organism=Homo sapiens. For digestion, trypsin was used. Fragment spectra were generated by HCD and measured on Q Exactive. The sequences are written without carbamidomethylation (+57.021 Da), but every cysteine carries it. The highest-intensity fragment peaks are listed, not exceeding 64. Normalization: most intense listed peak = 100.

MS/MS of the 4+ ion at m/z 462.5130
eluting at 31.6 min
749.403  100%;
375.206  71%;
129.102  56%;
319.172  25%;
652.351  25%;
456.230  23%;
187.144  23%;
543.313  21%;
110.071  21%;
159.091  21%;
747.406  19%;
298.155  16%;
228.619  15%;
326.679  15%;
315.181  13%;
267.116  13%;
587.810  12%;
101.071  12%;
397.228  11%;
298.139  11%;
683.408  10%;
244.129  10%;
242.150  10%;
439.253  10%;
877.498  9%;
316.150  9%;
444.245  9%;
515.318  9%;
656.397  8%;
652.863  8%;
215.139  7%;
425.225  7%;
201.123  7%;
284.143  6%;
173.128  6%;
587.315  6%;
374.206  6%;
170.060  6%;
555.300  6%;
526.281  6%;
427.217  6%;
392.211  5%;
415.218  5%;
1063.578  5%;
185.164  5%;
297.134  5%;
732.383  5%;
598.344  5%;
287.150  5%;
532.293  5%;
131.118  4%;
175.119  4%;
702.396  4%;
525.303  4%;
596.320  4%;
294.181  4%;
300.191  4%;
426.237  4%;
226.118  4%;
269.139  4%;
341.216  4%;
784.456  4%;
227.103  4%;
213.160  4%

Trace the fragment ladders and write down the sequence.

With a charge of 4+, the precursor at m/z 462.5130 amounts to 1846.023 Da as a neutral molecule.

y ladder as read from the C-terminus, with water plus a proton (19.018) as the base:
y1 175.119: +156.101 = R
y3 319.172: +144.053 = perhaps G + S (order unknown)
y4 456.230: +137.058 = H
y5 555.300: +99.070 = V
y6 652.351: +97.051 = P
y7 749.403: +97.052 = P
y8 877.498: +128.095 = K
y9 1063.578: +186.080 = W
Gap between the last y ion and the whole peptide (MH+): 783.45 = a stretch of undetermined residues

b-ion series, N-terminus onward, starting at 1.007 (a proton):
b2 244.129: +243.122 = perhaps D + K, or R + S (order unknown)
b4 444.245: +200.116 = perhaps L/I + S, or T + V (order unknown)
b5 543.313: +99.068 = V
b6 656.397: +113.084 = L/I
b7 784.456: +128.059 = Q

Together the steps give [243.122][200.116]VLQWKPPVH[144.053]R, with each open stretch written as its mass. Mass does not tell L from I, so L stands for either.

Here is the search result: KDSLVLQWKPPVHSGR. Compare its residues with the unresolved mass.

KD accounts for the 243.122 gap (calc. 243.122).
SL accounts for the 200.116 gap (calc. 200.116).
SG accounts for the 144.053 gap (calc. 144.053).
The whole peptide comes to 1846.021 Da, against 1846.023 measured.

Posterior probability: 99%
Matched peaks:
- y1, 175.119
- y3, 319.172
- y4, 456.230
- y4(2+), 228.619
- y5, 555.300
- y6, 652.351
- y6(2+), 326.679
- y7, 749.403
- y7(2+), 375.206
- y8, 877.498
- y8(2+), 439.253
- y9, 1063.578
- y9(2+), 532.293
- y10(2+), 596.320
- y11(2+), 652.863
- y12(2+), 702.396
- b2, 244.129
- b4, 444.245
- b5, 543.313
- b6, 656.397
- b7, 784.456
- b10(2+), 598.344
- y7-NH3, 732.383
- y10-H2O(2+), 587.315
- y10-NH3(2+), 587.810
- b2-H2O, 226.118
- b2-NH3, 227.103
- b4-H2O, 426.237
- b4-NH3, 427.217
- b5-H2O, 525.303
- b5-NH3, 526.281
- a5, 515.318
- SL-CO internal, 173.128
- LV-CO internal, 185.164
- SL internal, 201.123
- LV internal, 213.160
- LQ internal, 242.150
- PPV internal, 294.181
- DSL-H2O internal, 298.139
- SLV internal, 300.191
- WK internal, 315.181
- DSL internal, 316.150
- VLQ internal, 341.216
- DSLV internal, 415.218
- Q immonium, 101.071
- H immonium, 110.071
- W immonium, 159.091